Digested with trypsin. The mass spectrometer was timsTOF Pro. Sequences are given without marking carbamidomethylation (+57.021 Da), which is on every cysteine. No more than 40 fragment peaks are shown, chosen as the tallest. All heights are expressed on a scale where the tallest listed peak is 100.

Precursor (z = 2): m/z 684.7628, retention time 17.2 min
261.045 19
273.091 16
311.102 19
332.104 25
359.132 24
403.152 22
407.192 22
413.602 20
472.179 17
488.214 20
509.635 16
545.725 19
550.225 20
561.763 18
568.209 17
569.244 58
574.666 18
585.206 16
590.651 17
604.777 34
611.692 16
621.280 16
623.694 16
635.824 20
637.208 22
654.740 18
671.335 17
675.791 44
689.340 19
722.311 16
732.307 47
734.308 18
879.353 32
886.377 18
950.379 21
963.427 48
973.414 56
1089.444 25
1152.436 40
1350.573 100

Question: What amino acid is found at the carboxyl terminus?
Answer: Arginine, written R.

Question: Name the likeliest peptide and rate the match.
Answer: SEDSAM[Oxidation]YYCAR - high

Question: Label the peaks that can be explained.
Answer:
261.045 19 none
273.091 16 none
311.102 19 none
332.104 25 b3
359.132 24 none
403.152 22 none
407.192 22 none
413.602 20 none
472.179 17 none
488.214 20 none
509.635 16 none
545.725 19 none
550.225 20 none
561.763 18 none
568.209 17 y9-NH3^2
569.244 58 y4
574.666 18 none
585.206 16 none
590.651 17 none
604.777 34 none
611.692 16 none
621.280 16 none
623.694 16 none
635.824 20 none
637.208 22 b6
654.740 18 none
671.335 17 none
675.791 44 none
689.340 19 none
722.311 16 none
732.307 47 y5
734.308 18 none
879.353 32 none
886.377 18 y7-CH4SO
950.379 21 y7
963.427 48 none
973.414 56 y8-CH4SO
1089.444 25 none
1152.436 40 y9
1350.573 100 none

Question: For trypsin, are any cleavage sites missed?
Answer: None.

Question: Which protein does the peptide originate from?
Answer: Ig-like domain-containing protein (GSONMT00050917001, A0A060YVB8, Oncorhynchus mykiss), residues 104 to 114 (shared; other genes: 1).

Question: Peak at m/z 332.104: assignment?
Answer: The ion b3 gives the peak at m/z 332.104; it corresponds to the first 3 residues (SED), charge 1+.